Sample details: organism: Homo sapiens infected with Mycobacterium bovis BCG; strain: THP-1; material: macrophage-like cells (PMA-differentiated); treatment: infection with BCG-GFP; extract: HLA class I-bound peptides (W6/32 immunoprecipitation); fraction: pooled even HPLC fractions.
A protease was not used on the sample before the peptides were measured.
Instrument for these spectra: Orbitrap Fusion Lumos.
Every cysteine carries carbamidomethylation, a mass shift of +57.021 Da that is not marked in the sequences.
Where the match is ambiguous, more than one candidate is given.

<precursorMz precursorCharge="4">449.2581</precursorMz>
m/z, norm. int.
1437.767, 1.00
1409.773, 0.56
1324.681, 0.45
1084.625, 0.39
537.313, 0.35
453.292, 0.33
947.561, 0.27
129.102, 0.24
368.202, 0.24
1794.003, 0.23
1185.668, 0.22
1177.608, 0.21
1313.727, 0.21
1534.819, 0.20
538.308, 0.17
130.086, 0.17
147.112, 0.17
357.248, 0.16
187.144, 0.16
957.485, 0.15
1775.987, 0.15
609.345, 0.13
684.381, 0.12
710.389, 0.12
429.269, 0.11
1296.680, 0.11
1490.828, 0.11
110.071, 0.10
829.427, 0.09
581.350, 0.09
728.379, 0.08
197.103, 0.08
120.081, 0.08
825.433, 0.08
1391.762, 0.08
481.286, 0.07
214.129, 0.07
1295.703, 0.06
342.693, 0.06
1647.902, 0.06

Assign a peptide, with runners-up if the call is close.
- GRPGIGATHSSRFIPLK [very strong, 99%]

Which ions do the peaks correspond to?
1437.77 -> b14, 1409.77 -> y13-NH3, 1324.68 -> b13, 1084.63 -> y9, 453.29 -> a5, 947.56 -> y8, 129.10 -> y1-H2O, 368.20 -> b4, 1794.00 -> p, 1185.67 -> y10, 1177.61 -> b12, 1313.73 -> y12, 1534.82 -> b15, 538.31 -> b6, 130.09 -> y1-NH3, 147.11 -> y1, 357.25 -> y3, 609.35 -> b7, 710.39 -> b8, 1296.68 -> a13, 110.07 -> imm. H, 581.35 -> a7, 197.10 -> b2-NH3, 120.08 -> imm. F, 481.29 -> b5, 214.13 -> b2, 1647.90 -> b16

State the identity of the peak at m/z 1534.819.
m/z 1534.819 is b15: the first 15 residues (GRPGIGATHSSRFIP), charge 1+.